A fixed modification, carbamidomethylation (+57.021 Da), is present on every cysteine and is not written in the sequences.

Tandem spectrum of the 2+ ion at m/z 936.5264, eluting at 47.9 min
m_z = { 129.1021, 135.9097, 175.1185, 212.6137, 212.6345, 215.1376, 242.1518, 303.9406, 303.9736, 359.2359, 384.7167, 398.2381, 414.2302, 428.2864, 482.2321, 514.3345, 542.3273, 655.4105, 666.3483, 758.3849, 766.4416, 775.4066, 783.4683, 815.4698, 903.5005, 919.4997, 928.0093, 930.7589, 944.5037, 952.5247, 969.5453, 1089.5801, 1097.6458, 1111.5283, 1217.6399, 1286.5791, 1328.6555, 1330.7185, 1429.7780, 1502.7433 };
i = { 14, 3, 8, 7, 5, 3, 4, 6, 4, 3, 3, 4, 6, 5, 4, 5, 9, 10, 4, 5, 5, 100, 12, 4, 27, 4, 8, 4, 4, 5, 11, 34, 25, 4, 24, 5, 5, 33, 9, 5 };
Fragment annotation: 175.1185 y1 +R, 482.2321 y4 +YSG, 775.4066 y7 +PPV, 903.5005 y8 +K, 1089.5801 y9 +W, 1217.6399 y10 +Q, 1330.7185 y11 +L, 1429.7780 y12 +V, 542.3273 b5, 655.4105 b6 +L, 783.4683 b7 +Q, 969.5453 b8 +W, 1097.6458 b9 +K, 758.3849 y7-NH3, 766.4416 b7-NH3, 952.5247 b8-NH3, 514.3345 a5, 928.0093 parent-NH3++, 414.2302 int(NSLV)
Hits:
1) KNSLVLQWKPPVYSGR (99%)
Modifications: none; Formula: C87H138N24O22; Calculated mass: 1871.0418 Da; Mass error: -1.9 ppm; Matched intensity: 77%; Bond coverage: 8 of 15; From protein: Myomesin-1 (Myom1, Q62234); Protein's organism: Mus musculus; Order taken from the database: K1-L4, P10-V12, Y13-G15

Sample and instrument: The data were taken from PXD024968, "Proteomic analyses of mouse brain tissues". Material from Mus musculus was analysed. Enzymatic digestion was performed using trypsin. Setup: Q Exactive HF, HCD.